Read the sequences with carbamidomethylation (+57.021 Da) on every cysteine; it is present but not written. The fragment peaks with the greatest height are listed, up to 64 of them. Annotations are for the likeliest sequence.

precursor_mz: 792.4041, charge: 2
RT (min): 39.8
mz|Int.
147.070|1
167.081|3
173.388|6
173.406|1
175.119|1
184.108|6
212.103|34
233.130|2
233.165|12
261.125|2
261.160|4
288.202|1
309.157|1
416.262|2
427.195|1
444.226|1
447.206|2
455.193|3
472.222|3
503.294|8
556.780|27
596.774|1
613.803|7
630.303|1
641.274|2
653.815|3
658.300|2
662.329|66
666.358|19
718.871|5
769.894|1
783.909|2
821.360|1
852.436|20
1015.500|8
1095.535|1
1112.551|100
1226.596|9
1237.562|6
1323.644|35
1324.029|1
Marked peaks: y(1) at 175.119 | PN-CO internal at 184.108 | PN internal at 212.103 | PY-CO internal at 233.130 | a(2) at 233.165 | PY internal at 261.125 | b(2) at 261.160 | y(2) at 288.202 | PNP internal at 309.157 | y(3) at 416.262 | PYW internal at 447.206 | PNPY internal at 472.222 | y(4) at 503.294 | y(8)^2+ at 556.780 | y(9)^2+ at 613.803 | y(10)-NH3^2+ at 653.815 | PNPYW internal at 658.300 | y(10)^2+ at 662.329 | y(5) at 666.358 | y(11)^2+ at 718.871 | PNPYWY internal at 821.360 | y(6) at 852.436 | y(7) at 1015.500 | y(8)-NH3 at 1095.535 | y(8) at 1112.551 | y(9) at 1226.596 | y(10) at 1323.644
Sequence: FLPNPYWYSQLR (confidence 0.99)
Modified residues: none; Calculated monoisotopic mass: 1582.7932 Da; Bond coverage: 11 of 11; Protein: GlmZ(SRNA)-inactivating NTPase (FEAC_13560, A0A0D8FV89); Organism: Ferrimicrobium acidiphilum; Order taken from the database: none

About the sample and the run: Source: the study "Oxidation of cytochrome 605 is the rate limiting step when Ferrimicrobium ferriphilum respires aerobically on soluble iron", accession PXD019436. Taxonomy: Ferrimicrobium acidiphilum DSM 19497. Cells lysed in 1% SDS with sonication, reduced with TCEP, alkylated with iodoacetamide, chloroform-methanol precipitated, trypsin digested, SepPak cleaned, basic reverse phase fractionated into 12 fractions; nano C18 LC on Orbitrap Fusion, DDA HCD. Conditions of this sample: run type: fraction series; strain: DSM 19497; material: cells; fraction: basic reverse phase fraction 06. The digestion used trypsin. Instrument used: Orbitrap Fusion. Fragmentation used: HCD.